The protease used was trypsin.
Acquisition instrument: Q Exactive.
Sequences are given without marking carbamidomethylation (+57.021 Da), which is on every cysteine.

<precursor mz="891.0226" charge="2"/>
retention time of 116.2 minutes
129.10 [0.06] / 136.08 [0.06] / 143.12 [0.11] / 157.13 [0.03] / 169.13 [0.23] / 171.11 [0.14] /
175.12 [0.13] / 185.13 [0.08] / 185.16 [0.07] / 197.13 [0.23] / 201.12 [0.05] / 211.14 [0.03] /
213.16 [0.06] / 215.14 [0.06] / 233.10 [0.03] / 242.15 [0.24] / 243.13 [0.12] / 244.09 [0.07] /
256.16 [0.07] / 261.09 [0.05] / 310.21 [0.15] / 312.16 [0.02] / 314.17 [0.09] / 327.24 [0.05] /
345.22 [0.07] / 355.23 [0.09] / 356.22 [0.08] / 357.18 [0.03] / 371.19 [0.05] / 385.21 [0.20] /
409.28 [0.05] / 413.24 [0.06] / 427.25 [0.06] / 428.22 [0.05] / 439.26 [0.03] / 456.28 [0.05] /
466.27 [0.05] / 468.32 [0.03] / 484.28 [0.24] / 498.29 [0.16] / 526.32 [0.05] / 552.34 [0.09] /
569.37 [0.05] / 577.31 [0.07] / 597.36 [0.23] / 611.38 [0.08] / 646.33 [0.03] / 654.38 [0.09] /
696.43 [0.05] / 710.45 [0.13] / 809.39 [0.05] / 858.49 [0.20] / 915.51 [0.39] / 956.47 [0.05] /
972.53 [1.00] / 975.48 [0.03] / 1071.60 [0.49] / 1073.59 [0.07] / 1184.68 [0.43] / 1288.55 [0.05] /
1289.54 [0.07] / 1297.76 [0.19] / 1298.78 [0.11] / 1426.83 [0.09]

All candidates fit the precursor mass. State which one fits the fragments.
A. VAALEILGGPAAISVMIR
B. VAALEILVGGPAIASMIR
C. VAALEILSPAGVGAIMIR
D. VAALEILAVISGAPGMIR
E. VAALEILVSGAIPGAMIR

Option B. b and y ions that find a matching peak: 11 for A, 14 for B, 11 for C, 11 for D and 12 for E.

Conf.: 99%
Fragment annotation: {"175.12": "y1", "577.31": "y5", "858.49": "y8", "915.51": "y9", "972.53": "y10", "1071.60": "y11", "1184.68": "y12", "1297.76": "y13", "171.11": "b2", "242.15": "b3", "355.23": "b4", "484.28": "b5", "597.36": "b6", "710.45": "b7", "466.27": "b5-H2O", "143.12": "a2", "327.24": "a4", "456.28": "a5", "569.37": "a6", "157.13": "internal AL-CO", "185.13": "internal AL", "185.16": "internal LV-CO", "213.16": "internal LV", "215.14": "internal LE-CO", "243.13": "internal LE", "256.16": "internal AAL", "314.17": "internal ALE", "356.22": "internal LEI", "385.21": "internal AALE", "427.25": "internal ALEI"}